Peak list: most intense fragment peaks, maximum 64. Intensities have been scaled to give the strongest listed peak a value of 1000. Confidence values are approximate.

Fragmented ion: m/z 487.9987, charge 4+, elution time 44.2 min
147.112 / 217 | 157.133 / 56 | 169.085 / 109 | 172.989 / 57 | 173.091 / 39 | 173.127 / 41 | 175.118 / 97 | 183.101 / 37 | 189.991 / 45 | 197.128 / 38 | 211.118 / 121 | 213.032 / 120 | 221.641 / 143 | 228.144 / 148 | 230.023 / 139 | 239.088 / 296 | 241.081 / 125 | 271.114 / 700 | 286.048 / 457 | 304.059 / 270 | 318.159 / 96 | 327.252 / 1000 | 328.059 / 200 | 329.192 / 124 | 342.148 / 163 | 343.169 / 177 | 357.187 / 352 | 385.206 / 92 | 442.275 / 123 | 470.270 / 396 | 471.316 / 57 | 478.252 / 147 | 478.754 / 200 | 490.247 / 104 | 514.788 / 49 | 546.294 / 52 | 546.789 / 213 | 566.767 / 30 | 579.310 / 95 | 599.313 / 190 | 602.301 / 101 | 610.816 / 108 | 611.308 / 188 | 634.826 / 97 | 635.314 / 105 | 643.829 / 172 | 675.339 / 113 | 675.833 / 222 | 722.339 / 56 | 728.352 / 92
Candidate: ARQ[Deamidated]LEEELRTM[Oxidation]DQ[Deamidated]ALK (prob. 0.90); or ARQ[Deamidated]LEEELRTM[Oxidation]DQALK selected as M+1 (prob. 0.10)
A deamidated peptide is hard to tell from a heavier isotope of the unmodified one.
Bond coverage: 9 of 15
Residues the ladder does not order: A1-R2, R9-T10, M11-L15
Peak identities, taking the likeliest candidate:
  470.270 b4
  357.187 b3
  675.833 y11++
  147.112 y1
  546.789 y9++
  599.313 b5
  611.308 y10++
  643.829 y11-CH4SO++
  228.144 b2
  329.192 a3
  442.275 a4
  211.118 b2-NH3
  490.247 y8++
  602.301 y10-H2O++
  579.310 y10-CH4SO++
  728.352 b6
  722.339 y6
  514.788 y9-CH4SO++

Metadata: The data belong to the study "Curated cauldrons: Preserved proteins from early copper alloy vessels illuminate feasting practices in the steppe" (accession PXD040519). Material from Ovis aries was analysed. The sample: material: food residue from copper-alloy cauldron; setting: archaeological burial context. Digestion protease: trypsin. Instrument | Q Exactive.